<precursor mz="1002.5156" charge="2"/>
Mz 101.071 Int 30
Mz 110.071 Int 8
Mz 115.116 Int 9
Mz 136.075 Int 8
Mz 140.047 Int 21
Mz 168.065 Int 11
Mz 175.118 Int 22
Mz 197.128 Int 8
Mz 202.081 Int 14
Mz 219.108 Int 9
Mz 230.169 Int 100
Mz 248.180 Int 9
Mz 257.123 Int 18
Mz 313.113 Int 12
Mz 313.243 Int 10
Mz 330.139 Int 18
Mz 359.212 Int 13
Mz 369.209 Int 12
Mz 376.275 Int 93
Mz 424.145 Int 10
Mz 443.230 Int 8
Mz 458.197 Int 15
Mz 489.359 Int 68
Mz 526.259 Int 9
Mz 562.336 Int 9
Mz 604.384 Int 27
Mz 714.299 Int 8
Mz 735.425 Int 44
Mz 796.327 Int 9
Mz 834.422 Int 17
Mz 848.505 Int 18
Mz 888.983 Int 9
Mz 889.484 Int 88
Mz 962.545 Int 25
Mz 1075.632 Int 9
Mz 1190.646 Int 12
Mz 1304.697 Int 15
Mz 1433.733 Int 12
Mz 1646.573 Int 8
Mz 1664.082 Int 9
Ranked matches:
  SNQQLENDLNLMDIK(tmt): 99%
PTMs: a TMT 6/10/11-plex tag on K15; Calculated mass: 2003.0196 Da; Precursor mass error: -1.5 ppm; Matched intensity: 62%; Bond coverage: 13 of 14; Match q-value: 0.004; Measured neutral mass: 2003.017 Da
Interpreted peaks:
376.28 → y1
489.36 → y2
604.38 → y3
735.43 → y4
848.51 → y5
962.55 → y6
1075.63 → y7
1190.65 → y8
1304.70 → y9
1433.73 → y10
202.08 → b2
330.14 → b3
458.20 → b4
313.11 → b3-NH3
257.12 → internal-QQ
101.07 → imm. Q
230.17 → intact tag

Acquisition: The sample was sourced from Nematostella vectensis. Conditions of this sample: material: decellularized mesoglea (extracellular matrix). Digestion was done with trypsin. MS/MS acquired on Q Exactive.